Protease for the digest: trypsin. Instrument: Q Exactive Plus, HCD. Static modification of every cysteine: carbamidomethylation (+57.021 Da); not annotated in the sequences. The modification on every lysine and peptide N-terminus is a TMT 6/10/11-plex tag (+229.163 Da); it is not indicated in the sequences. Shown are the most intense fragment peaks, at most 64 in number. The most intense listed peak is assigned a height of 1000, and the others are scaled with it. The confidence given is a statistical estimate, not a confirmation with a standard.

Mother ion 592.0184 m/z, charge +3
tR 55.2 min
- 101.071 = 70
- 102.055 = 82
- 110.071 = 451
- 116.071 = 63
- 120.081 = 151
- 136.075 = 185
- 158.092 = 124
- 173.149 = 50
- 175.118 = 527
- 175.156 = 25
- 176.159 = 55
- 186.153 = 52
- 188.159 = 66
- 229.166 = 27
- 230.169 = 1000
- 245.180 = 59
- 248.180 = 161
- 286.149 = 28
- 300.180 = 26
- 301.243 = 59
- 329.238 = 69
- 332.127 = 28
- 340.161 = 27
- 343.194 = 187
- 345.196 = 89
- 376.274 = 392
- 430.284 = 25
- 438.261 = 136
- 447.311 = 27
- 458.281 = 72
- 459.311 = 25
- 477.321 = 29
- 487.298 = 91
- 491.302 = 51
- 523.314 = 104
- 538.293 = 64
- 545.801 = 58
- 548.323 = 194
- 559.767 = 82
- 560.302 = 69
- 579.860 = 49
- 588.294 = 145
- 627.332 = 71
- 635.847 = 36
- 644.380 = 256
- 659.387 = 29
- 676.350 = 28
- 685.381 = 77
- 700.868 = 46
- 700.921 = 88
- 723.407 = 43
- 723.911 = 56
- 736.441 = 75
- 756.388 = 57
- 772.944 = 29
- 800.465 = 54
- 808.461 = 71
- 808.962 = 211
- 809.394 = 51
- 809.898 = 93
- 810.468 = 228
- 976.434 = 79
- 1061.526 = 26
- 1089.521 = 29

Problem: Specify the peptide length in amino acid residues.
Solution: 11 residues long.

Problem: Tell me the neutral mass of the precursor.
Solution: The neutral mass is 1773.033 Da, from (m/z − 1.00728) × 3.

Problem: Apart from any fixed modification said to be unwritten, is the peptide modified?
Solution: No, none.

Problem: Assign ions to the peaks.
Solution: 175.118 -> y1; 487.298 -> y4; 723.407 -> y10²⁺; 329.238 -> b1; 458.281 -> b2; 523.314 -> b5²⁺; 579.860 -> b6²⁺; 644.380 -> b7²⁺; 700.921 -> b8²⁺; 736.441 -> b9²⁺; 800.465 -> b10²⁺; 158.092 -> y1-NH3; 286.149 -> y2-NH3; 301.243 -> a1; 430.284 -> a2; 101.071 -> immonium Q; 102.055 -> immonium E; 230.169 -> tag ion; 723.911 -> y10²⁺ 13C

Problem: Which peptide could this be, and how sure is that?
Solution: VETEKLELAQR (0.99)

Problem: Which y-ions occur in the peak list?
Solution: y1, y4 and y10.